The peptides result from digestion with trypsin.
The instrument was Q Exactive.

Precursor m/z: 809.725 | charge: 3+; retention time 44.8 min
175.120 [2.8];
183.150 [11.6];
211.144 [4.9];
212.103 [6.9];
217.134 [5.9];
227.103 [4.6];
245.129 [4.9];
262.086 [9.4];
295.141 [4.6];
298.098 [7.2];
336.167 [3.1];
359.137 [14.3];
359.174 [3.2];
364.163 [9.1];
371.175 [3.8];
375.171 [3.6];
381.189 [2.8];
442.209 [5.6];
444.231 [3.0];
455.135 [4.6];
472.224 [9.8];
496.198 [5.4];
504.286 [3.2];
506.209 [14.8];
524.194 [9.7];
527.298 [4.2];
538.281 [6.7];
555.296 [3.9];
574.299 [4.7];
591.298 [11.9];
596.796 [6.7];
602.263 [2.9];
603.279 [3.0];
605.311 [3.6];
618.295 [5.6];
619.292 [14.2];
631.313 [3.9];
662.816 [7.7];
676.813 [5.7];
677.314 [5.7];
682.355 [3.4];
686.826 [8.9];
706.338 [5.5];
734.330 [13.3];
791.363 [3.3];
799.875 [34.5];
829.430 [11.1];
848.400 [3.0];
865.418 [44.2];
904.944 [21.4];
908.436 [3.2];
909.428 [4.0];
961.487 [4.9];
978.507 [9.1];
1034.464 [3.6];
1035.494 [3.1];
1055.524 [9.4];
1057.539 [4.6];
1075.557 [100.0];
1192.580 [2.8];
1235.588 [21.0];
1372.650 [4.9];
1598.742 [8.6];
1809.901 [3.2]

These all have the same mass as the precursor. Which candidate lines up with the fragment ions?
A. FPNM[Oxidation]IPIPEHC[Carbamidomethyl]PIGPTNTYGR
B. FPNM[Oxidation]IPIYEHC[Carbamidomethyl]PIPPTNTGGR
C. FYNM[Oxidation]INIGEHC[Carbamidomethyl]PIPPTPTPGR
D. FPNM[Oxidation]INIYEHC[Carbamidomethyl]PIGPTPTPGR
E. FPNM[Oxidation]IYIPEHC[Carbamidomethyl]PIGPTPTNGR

Answer A: FPNM[Oxidation]IPIPEHC[Carbamidomethyl]PIGPTNTYGR. Matched fragment ions of the b and y series: 22 for A, 11 for B, 2 for C, 9 for D and 7 for E.

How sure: 98%
Labelled peaks: 175.120 y1, 183.150 int IP-CO, 211.144 int IP, 212.103 int PN, 217.134 a2, 227.103 int PE, 245.129 b2, 262.086 int NM[Oxidation], 298.098 int HC[Carbamidomethyl], 359.137 int PNM[Oxidation], 359.174 b3, 364.163 int PEH, 371.175 int C[Carbamidomethyl]PI, 375.171 int NM[Oxidation]I, 442.209 b4-CH4SO, 472.224 int PNM[Oxidation]I, 506.209 b4, 524.194 int PEHC[Carbamidomethyl], 538.281 y10++, 555.296 b5-CH4SO, 574.299 int PIPEH, 591.298 a5, 596.796 b10++, 602.263 b5-NH3, 618.295 y11++, 619.292 b5, 676.813 b11++, 677.314 b11++ iso1, 686.826 y12++, 734.330 int PIPEHC[Carbamidomethyl], 791.363 y7-NH3, 799.875 y14++, 829.430 b7, 848.400 y8-NH3, 865.418 y8, 904.944 y16++, 961.487 y17++, 978.507 y9, 1055.524 b9, 1057.539 y10-H2O, 1075.557 y10, 1192.580 b10, 1235.588 y11, 1372.650 y12, 1598.742 y14